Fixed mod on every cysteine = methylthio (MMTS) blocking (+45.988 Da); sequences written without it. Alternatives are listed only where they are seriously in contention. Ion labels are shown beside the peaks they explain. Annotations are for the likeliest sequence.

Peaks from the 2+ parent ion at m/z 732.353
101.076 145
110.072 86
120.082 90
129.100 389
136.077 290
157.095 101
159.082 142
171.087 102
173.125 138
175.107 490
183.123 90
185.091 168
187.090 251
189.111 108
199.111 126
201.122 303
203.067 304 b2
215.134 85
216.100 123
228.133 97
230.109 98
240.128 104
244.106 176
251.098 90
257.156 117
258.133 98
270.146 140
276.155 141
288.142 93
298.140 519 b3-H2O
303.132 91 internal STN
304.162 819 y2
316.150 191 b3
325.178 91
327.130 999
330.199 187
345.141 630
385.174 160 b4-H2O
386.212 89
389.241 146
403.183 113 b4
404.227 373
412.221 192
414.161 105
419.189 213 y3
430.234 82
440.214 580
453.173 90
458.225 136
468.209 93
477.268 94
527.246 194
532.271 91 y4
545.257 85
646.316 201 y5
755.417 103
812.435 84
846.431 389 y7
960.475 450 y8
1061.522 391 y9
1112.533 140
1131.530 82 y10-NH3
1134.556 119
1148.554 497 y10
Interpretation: DSLSTNISNIDER - 99%
Mods: none | Calculated mass: 1462.6900 Da | Bond coverage: 9 of 12 | Precursor neutral mass: 1462.691 Da | Order taken from the database: D1-S2, I7-S8, E12-R13

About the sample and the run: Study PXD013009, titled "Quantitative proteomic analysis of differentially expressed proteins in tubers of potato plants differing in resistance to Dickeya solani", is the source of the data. The material is from Solanum tuberosum. Protease used: trypsin. Acquired on Q Exactive.